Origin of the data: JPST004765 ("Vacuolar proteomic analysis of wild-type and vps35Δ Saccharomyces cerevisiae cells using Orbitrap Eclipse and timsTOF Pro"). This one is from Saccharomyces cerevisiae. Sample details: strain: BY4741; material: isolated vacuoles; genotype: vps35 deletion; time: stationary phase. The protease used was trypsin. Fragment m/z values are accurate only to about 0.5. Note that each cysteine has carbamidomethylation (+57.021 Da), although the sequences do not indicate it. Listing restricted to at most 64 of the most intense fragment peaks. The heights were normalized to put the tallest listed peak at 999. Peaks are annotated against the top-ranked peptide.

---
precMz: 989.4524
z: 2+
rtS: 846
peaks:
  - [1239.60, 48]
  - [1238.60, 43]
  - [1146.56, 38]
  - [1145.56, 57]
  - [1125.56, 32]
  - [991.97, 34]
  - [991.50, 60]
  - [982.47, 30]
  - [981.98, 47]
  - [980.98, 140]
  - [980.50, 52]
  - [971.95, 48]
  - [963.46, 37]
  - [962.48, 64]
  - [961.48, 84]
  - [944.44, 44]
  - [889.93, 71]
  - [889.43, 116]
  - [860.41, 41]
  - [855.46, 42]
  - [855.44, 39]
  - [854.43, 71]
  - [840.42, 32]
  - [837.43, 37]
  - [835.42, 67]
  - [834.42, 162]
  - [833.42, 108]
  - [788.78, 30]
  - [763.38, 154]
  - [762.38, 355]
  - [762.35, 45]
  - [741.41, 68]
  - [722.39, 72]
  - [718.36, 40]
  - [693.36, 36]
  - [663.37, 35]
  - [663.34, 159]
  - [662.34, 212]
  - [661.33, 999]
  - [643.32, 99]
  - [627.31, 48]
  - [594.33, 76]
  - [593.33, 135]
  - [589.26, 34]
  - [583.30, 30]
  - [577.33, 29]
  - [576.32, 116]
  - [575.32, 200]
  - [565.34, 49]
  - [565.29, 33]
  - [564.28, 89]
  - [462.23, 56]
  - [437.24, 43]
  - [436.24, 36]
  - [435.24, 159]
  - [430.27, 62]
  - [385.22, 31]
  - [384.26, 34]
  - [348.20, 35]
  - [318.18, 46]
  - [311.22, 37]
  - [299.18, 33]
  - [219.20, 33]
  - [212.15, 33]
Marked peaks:
435.24 → y3 +CQK
564.28 → y4 +E
661.33 → y5 +P
762.38 → y6 +T
833.42 → y7 +A
961.48 → y8 +Q
1238.60 → y10 +NY
693.36 → y11^2 +F
889.43 → y14^2 +QTY
430.27 → b4
593.33 → b5 +Y
854.43 → b7 +FN
1145.56 → b9 +YQ
643.32 → y5-H2O
944.44 → y8-NH3
311.22 → b3-H2O
575.32 → b5-H2O
722.39 → b6-H2O
837.43 → b7-NH3
980.50 → precursor-H2O^2
436.24 → y3 iso1
662.34 → y5 iso1
763.38 → y6 iso1
855.44 → b7 iso1
962.48 → y8 iso1
1146.56 → b9 iso1
Shortlist:
- ISQTYFNYQATPECQK - 0.99
Mods: only the fixed ones
Share of listed intensity explained: 63%
From protein: Vacuolar cation-chloride cotransporter 1 (VHC1, P38329)
Location: 33-48